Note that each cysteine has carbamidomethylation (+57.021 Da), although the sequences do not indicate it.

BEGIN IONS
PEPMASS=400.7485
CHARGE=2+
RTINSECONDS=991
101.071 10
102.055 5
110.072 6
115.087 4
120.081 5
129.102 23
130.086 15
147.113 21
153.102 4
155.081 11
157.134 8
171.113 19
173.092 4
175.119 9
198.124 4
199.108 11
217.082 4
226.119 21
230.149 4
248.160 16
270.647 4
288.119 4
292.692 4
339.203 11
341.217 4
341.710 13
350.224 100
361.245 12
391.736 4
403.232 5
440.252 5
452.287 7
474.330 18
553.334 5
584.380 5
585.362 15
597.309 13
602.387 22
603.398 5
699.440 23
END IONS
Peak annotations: y6^2 at 350.224, y1-18 at 129.102, y6 at 699.440, y5 at 602.387, internal-PQ at 226.119, y1 at 147.113, a2 at 171.113, y4 at 474.330, y2 at 248.160, y1-17 at 130.086, y5-17 at 585.362, y6-17^2 at 341.710, y3 at 361.245, internal-PQI at 339.203, b2 at 199.108, Q immonium at 101.071, internal-PQIL at 452.287, b4 at 440.252, b5 at 553.334, y5-18 at 584.380, y5-18^2 at 292.692, y2-18 at 230.149, y6-18^2 at 341.217, internal-PQ-28 at 198.124
Top candidate: TPQILTK (very high, 99%)
Modifications: none
Elemental formula: C36H65N9O11
Error: +2.6 ppm
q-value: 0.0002
Protein match: Damage-control phosphatase ARMT1 (Armt1, A6H630)
Residues: 25-31
Taxon: Mus musculus
Observed mass: 799.482 Da

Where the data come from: The sample originates from Mus musculus. The study looked for proteins secreted by brown adipocytes that could drive browning of white fat. Serum-free conditioned medium from differentiated immortalized mouse brown adipocytes was concentrated and profiled by gel-based LC-MS/MS proteomics to catalogue secreted proteins. Recorded for this sample: strain: immortalized brown preadipocytes; material: conditioned medium of differentiated brown adipocytes; medium: serum-free medium, 24 h; extract: 3-kDa concentrated secreted proteins, in-gel tryptic digest. Digestion of the proteins employed trypsin. Tandem mass spectra were obtained on Q Exactive.